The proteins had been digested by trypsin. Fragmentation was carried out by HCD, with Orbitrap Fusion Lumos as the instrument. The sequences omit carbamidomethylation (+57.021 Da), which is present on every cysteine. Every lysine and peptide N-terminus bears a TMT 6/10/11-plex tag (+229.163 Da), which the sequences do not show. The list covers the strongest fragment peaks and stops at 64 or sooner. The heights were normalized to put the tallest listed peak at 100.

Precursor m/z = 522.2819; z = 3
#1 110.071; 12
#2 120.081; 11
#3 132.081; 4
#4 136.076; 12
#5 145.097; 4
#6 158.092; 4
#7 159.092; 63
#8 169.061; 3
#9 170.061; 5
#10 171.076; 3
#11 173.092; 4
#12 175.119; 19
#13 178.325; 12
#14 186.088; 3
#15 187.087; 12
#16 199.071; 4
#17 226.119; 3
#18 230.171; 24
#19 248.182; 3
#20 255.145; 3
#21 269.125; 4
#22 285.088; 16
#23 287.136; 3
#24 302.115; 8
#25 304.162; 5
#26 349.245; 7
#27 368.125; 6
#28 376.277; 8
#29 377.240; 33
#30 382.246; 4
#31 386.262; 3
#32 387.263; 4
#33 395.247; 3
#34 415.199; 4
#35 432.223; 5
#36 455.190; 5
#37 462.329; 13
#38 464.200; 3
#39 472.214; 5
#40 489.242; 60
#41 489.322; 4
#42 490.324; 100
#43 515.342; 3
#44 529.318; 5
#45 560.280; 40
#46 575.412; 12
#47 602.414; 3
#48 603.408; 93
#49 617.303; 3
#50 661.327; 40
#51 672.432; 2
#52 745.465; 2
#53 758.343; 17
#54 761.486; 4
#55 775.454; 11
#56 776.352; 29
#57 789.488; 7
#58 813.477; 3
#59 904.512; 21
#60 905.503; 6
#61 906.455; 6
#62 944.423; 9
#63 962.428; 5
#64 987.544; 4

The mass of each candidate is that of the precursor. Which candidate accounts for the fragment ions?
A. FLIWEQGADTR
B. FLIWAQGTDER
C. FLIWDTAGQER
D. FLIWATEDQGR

C

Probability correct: 0.99
What each peak is:
ion	m/z
imm(F)	120.081
int TA-CO	145.097
y1-NH3	158.092
imm(W)	159.092
int TA	173.092
y1	175.119
int GQ	186.088
intact tag	230.171
y2-NH3	287.136
int WD	302.115
y2	304.162
a1	349.245
b1	377.240
y3-NH3	415.199
y3	432.223
a2	462.329
y4-NH3	472.214
y4	489.242
b2	490.324
y5	560.280
a3	575.412
b3	603.408
y6	661.327
y7-H2O	758.343
y7	776.352
b4	789.488
b5	904.512
y8-H2O	944.423
y8	962.428
b6-H2O	987.544